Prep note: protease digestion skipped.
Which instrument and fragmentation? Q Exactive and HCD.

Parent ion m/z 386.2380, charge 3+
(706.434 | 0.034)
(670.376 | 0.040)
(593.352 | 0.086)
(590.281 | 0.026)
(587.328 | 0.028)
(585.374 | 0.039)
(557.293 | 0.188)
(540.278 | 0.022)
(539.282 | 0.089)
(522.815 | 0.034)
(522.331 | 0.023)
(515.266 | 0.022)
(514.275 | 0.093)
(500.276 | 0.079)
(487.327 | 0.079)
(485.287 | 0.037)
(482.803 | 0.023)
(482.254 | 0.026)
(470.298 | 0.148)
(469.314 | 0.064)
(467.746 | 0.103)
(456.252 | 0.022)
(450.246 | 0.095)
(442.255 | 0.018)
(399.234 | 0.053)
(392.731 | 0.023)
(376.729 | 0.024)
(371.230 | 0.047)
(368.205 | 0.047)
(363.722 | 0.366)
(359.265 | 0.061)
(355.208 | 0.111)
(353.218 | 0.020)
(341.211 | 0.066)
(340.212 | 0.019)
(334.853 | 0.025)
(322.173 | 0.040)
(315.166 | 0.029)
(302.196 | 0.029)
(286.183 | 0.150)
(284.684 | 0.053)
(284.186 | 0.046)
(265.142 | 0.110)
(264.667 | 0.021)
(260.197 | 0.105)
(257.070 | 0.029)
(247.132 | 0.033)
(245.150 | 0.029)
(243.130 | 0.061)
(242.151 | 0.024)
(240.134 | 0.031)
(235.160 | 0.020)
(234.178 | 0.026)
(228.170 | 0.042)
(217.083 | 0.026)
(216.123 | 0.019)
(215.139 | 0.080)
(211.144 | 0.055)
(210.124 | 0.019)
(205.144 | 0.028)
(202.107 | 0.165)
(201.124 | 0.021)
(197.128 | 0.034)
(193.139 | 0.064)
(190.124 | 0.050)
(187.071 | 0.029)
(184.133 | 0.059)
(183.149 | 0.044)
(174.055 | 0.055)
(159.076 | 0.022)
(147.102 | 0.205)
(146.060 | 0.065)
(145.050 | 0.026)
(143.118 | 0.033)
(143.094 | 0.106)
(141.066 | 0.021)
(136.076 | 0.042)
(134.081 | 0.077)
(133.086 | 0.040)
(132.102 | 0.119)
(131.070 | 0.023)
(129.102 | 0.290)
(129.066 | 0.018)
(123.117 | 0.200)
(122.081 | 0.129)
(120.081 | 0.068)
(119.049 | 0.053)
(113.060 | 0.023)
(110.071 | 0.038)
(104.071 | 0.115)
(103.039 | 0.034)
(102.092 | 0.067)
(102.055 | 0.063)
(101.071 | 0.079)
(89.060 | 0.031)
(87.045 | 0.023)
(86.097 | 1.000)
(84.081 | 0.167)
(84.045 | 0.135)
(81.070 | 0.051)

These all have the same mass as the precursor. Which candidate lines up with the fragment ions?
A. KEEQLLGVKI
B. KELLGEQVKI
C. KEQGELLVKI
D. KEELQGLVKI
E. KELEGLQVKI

Option: E; peptide: KELEGLQVKI. Ion types: b and y; matched: 3 for A, 6 for B, 3 for C, 4 for D and 8 for E.

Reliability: high, 99%
Ions assigned: 132.102 is y1, 260.197 is y2, 359.265 is y3, 487.327 is y4, 371.230 is b3, 500.276 is b4, 557.293 is b5, 670.376 is b6, 469.314 is y4-H2O, 470.298 is y4-NH3, 240.134 is b2-H2O, 353.218 is b3-H2O, 539.282 is b5-H2O, 84.045 is immonium E-H2O, 84.081 is immonium K-NH3, 86.097 is immonium L/I, 101.071 is immonium Q, 102.055 is immonium E